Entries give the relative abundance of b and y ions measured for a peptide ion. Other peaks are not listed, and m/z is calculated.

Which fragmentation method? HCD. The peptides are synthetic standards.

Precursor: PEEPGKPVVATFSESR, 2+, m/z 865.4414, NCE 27
1503.780: 2 y14; 1468.732: 2 b14; 1374.738: 24 y13; 1277.685: 4 y12; 1252.657: 1 b12; 1220.663: 2 y11; 1092.568: 100 y10; 995.516: 2 y9; 933.504: 2 b9; 896.447: 8 y8;
816.915: 3 y15²⁺; 797.379: 10 y7; 735.367: 1 b7; 726.342: 5 y6; 687.872: 39 y13²⁺; 638.314: 16 b6; 625.294: 1 y5; 610.835: 2 y11²⁺; 546.788: 2 y10²⁺; 510.219: 3 b5;
478.226: 1 y4; 453.198: 2 b4; 356.145: 26 b3; 262.151: 8 y2; 227.103: 16 b2; 175.119: 3 y1

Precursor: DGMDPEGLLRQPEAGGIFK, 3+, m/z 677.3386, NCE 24
1212.568: 1 b11; 946.499: 1 y9; 929.480: 4 y17²⁺; 863.960: 38 y16²⁺; 818.441: 4 y8; 815.324: 2 b8; 806.446: 100 y15²⁺; 757.920: 6 y14²⁺; 721.388: 1 y7; 702.240: 1 b7;
693.399: 11 y13²⁺; 664.888: 1 y12²⁺; 645.218: 1 b6; 608.346: 7 y11²⁺; 606.788: 1 b11²⁺; 592.345: 2 y6; 551.804: 3 y10²⁺; 542.758: 1 b10²⁺; 521.308: 1 y5; 516.176: 1 b5;
464.287: 1 y4; 419.123: 21 b4; 409.724: 2 y8²⁺; 304.096: 11 b3; 294.181: 2 y2; 261.158: 1 y5²⁺; 173.056: 3 b2; 147.113: 1 y1

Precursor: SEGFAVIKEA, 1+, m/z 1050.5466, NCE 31
961.499: 60 b9; 704.361: 22 b7; 591.277: 79 b6; 559.345: 19 y5; 492.209: 100 b5; 460.277: 42 y4; 421.172: 24 b4; 347.193: 63 y3; 274.103: 26 b3

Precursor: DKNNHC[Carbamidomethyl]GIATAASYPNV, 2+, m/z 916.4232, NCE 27
1503.665: 44 b14; 1340.601: 9 b13; 1253.569: 11 b12; 1182.532: 6 b11; 1111.495: 4 b10; 1010.447: 5 b9; 939.410: 9 b8; 893.436: 3 y9; 857.884: 6 b16²⁺; 822.399: 2 y8;
800.862: 4 b15²⁺; 769.305: 3 b6; 752.336: 10 b14²⁺; 721.352: 2 y7; 670.804: 8 b13²⁺; 650.314: 3 y6; 627.288: 4 b12²⁺; 609.274: 3 b5; 591.770: 1 b11²⁺; 579.277: 2 y5;
556.251: 1 b10²⁺; 492.245: 11 y4; 329.182: 100 y3; 244.129: 1 b2; 232.129: 5 y2